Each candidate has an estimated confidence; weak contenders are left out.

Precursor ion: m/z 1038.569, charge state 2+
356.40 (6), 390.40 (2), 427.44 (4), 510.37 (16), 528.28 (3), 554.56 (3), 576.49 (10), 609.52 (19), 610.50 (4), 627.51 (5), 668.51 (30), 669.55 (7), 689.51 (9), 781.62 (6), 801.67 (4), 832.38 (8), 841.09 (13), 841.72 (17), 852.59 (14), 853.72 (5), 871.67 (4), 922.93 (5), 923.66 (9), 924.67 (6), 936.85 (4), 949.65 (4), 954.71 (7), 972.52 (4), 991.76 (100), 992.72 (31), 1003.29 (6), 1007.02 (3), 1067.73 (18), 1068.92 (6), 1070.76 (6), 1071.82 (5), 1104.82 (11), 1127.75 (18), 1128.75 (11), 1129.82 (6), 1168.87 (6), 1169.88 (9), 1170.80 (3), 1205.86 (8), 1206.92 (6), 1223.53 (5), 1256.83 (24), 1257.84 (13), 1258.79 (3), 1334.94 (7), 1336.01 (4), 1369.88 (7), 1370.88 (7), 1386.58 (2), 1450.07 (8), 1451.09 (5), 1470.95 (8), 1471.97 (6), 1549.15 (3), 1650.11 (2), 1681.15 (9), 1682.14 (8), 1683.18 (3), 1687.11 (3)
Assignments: 668.51 y(6); 781.62 y(7); 991.76 y(9); 1104.82 y(10); 1205.86 y(11); 1334.94 y(12); 1650.11 y(15); 356.40 b(3); 427.44 b(4); 627.51 b(6); 871.67 b(8); 972.52 b(9); 510.37 b(5)-H2O; 609.52 b(6)-H2O; 954.71 b(9)-H2O; 1067.73 b(10)-H2O; 669.55 y(6) 13C; 992.72 y(9) 13C; 1068.92 b(10)-H2O 13C; 1206.92 y(11) 13C; 1336.01 y(12) 13C
What it could be: {"(fo)-TLLATVDETIPLLPASTHR": "likely", "T(fo)LLATVDETIPLLPASTHR": "long shot"}
Source protein: Focal adhesion kinase 1 (PTK2, Q05397); Organism: Homo sapiens

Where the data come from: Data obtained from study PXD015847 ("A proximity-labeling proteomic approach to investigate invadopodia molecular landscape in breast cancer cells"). Sample species: Homo sapiens. The sample: strain: MDA-MB-231; material: cells; extract: avidin pulldown of biotinylated proteins. Digestion enzyme: trypsin. The instrument used was LTQ Orbitrap Velos. MS2 resolution: low (0.5 m/z tolerance).